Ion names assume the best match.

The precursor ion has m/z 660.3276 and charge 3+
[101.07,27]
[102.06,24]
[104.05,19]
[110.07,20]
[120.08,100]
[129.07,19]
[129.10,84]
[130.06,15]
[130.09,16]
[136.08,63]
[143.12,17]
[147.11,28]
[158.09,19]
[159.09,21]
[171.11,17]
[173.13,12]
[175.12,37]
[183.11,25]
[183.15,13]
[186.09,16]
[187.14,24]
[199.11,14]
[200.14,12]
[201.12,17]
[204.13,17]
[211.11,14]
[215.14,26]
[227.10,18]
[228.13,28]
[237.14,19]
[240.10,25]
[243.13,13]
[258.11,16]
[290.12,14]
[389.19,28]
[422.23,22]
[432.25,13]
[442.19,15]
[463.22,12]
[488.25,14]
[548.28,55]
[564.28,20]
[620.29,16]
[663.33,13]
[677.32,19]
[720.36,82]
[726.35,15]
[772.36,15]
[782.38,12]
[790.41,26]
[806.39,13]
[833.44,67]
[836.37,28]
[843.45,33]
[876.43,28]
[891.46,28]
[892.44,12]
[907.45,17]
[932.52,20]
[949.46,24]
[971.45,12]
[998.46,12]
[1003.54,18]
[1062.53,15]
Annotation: 147.11 = y1; 836.37 = y7; 949.46 = y8; 1062.53 = y9; 782.38 = y13(2+); 876.43 = y15(2+); 228.13 = b2; 129.10 = y1-H2O; 130.09 = y1-NH3; 211.11 = b2-NH3; 772.36 = b7-NH3; 200.14 = a2; 101.07 = imm Q; 102.06 = imm E; 104.05 = imm M
Peptide candidates:
- LNSTLEMQILSSDDREK: 90%
Modifications: none
Elemental formula: C81H139N23O32S
Theoretical neutral mass: 1977.9677 Da
Precursor mass error: -3.4 ppm
Source protein: Importin N-terminal domain-containing protein (AXG93_369s1380, A0A176VSM4)
Location: 560-576
Taxon: Marchantia polymorpha
Stretches of unproven order: L1-N2, S3-T4, L5-Q8, S11-E16

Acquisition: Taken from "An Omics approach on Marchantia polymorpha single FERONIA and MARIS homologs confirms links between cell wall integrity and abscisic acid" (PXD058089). Taxonomy: Marchantia polymorpha. Sample details: run type: fraction series; material: thallus with rhizoids; pooled conditions: Tak-1, Tak-2, Mpfer-1, Mpmri-1; extract: strong cation exchange fractionation; fraction: SCX fraction 8. Enzyme used for proteolysis: trypsin. Fragment spectra were generated by HCD and measured on Q Exactive Plus.